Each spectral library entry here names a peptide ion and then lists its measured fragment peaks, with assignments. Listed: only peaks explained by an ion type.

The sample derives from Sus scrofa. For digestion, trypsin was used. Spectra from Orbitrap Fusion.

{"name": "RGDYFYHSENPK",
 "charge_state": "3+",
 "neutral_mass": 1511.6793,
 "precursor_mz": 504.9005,
 "peak_mz": [129.10,130.09,136.08,147.11,225.10,226.16,244.17,301.13,329.16,356.18,358.21,468.19,470.22,487.26,492.23,499.24,513.73,569.25,574.29,578.26,611.30,621.28,622.28,626.27,626.77,635.28,639.30,711.35,774.37,802.36,874.42,939.42],
 "relInt": [0.55,0.11,0.79,0.28,0.13,0.18,0.55,0.10,0.51,0.27,0.13,0.20,0.22,0.13,0.63,0.08,0.22,0.20,0.70,0.21,0.43,0.10,0.09,0.13,0.21,0.30,0.95,0.43,0.73,1.00,0.14,0.11],
 "annotation": ["y1-H2O","y1-NH3","Y immonium","y1","int. HS","y2-H2O","y2","int. YH","b3","y6++","y3","int. HSEN","b7++","y4","b4","precursor-NH3+++","b8++","b9-H2O++","y5","b9++","a5","b5-H2O","b5-NH3","b10-H2O++","b10-NH3++","b10++","b5","y6","a6","b6","y7","b7"]}
Probability: 99%

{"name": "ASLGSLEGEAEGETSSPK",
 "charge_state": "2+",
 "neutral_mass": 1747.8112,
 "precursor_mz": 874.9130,
 "peak_mz": [244.17,331.20,398.21,416.22,511.29,519.28,705.35,795.89,834.38,905.43,1034.47,1091.49,1220.54,1333.62,1420.67,1477.66,1478.66],
 "relInt": [0.15,0.13,0.11,0.09,0.10,0.14,0.36,0.09,0.38,0.47,0.17,1.00,0.68,0.28,0.12,0.15,0.18],
 "annotation": ["y2","y3","b5-H2O","b5","b6-H2O","y5","y7","y16++","y8","y9","y10","y11","y12","y13","y14","y15","y15 M+1"]}
Probability: 99%